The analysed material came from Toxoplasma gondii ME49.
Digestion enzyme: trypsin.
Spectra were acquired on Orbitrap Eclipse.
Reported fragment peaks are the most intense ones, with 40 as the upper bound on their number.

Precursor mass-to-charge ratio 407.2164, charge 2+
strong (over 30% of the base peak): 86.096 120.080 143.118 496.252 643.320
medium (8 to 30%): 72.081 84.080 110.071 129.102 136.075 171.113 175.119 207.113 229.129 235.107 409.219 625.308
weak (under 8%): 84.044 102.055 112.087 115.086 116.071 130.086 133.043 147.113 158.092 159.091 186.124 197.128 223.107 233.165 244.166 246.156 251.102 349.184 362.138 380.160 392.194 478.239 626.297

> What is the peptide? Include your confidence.
GLFSYAR, high, 99%

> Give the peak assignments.
120.080: imm. F | 143.118: a2 | 643.320: y5 | 86.096: imm. L/I | 496.252: y4 | 175.119: y1 | 409.219: y3 | 136.075: imm. Y | 207.113: int. FS-CO | 171.113: b2 | 229.129: y2-NH3 | 625.308: y5-H2O | 235.107: int. FS | 158.092: y1-NH3 | 246.156: y2 | 223.107: int. SY-CO | 392.194: y3-NH3 | 251.102: int. SY | 626.297: y5-NH3 | 112.087: imm. R-NH3 | 478.239: y4-H2O